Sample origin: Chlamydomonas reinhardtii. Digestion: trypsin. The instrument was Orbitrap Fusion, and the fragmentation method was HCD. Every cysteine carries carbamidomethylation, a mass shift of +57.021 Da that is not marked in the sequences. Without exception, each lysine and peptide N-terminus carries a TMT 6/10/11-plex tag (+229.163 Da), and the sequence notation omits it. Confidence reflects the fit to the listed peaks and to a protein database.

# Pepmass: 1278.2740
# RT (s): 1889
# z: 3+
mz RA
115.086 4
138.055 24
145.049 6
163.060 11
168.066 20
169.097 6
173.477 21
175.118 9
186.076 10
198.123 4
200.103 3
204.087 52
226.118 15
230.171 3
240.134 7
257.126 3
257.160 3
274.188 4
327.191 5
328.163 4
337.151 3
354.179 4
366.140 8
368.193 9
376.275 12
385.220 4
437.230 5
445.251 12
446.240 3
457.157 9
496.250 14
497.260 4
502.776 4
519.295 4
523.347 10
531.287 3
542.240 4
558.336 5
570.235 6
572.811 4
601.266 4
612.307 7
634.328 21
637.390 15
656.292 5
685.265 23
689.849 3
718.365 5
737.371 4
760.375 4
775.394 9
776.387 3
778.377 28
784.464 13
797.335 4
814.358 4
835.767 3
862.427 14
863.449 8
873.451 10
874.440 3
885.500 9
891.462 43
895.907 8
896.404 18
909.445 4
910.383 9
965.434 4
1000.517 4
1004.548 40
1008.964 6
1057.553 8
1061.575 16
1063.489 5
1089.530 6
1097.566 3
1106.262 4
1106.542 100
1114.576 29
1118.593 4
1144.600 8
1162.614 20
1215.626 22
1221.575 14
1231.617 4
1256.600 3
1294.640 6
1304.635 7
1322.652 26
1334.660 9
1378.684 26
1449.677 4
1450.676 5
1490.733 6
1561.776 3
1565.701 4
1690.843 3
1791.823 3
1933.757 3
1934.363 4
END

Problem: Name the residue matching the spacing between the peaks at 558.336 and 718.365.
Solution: Spacing 160.029 -> cysteine (C) with carbamidomethylation, residue mass 160.031.

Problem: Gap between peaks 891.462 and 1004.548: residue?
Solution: The gap equals 113.086 and corresponds to leucine or isoleucine (L/I), which has a residue mass of 113.084.

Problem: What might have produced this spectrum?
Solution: STTDGSILGTCPAAQQPQPEDDLDPFSGCLGNVR
Confidence: firm, 99%

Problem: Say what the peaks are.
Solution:
ion	m/z
y10	1106.542
b7	891.462
b8	1004.548
b6	778.377
b11	1322.652
int PEDDLD	685.265
b4	634.328
b10	1162.614
y16(2+) 13C	896.404
b9	1061.575
int QP	226.118
y8	862.427
y9-H2O(2+)	496.250
y11	1221.575
y4	445.251
b7-H2O	873.451
y7	775.394
int PAAQ	368.193
int PEDD	457.157
y1	175.118
y12	1334.660
y16(2+)	895.907
b10-H2O	1144.600
int PAA	240.134
b11-H2O	1304.635
y10-NH3	1089.530
int PA	169.097
b13	1490.733
y13 13C	1450.676
y19-H2O(2+)	1063.489
y6	718.365
y5	558.336
y13	1449.677
int AQQ	328.163
b6-H2O	760.375
int QP-CO	198.123
int QQP	354.179
b3	519.295
y2	274.188
tag ion	230.171
y2-NH3	257.160
b14	1561.776
int QQ	257.126
int AQ	200.103

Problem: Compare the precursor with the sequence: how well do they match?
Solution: A theoretical m/z of 1278.2700 puts the error at +3.1 ppm.